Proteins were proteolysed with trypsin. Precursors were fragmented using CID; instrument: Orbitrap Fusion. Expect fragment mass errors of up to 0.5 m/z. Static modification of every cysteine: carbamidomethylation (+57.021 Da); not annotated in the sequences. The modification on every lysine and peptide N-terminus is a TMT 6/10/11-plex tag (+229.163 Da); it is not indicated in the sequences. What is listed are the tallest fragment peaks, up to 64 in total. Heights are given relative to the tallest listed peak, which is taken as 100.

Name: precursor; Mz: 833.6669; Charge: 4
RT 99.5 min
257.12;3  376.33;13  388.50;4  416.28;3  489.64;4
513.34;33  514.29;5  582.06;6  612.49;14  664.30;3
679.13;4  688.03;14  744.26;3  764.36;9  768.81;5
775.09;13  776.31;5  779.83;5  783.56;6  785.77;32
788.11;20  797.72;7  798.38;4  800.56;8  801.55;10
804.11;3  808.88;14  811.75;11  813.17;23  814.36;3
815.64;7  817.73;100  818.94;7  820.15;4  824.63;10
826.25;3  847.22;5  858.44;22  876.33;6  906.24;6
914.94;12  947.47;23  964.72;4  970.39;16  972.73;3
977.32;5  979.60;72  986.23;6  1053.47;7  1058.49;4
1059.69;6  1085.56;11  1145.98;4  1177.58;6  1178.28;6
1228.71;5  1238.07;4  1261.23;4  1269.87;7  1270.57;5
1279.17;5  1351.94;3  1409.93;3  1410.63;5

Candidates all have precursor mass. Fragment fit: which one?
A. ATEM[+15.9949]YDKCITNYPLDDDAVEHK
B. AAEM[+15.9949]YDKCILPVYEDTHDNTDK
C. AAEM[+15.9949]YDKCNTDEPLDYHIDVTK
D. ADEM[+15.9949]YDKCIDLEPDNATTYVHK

Candidate D: ADEM[+15.9949]YDKCIDLEPDNATTYVHK. Matched fragment ions of the b and y series: 8 for A, 9 for B, 6 for C and 29 for D.

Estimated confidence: 99%
What each peak is: 376.33 (y1), 513.34 (y2), 612.49 (y3), 688.03 (y10++), 808.88 (y12++), 788.11 (y16+++), 416.28 (b2), 970.39 (b6), 914.94 (b11++), 979.60 (b12++), 1085.56 (b14++), 1178.28 (b16++), 1228.71 (b17++), 1279.17 (b18++), 858.44 (b10++ or y5-H2O), 514.29 (y2 13C)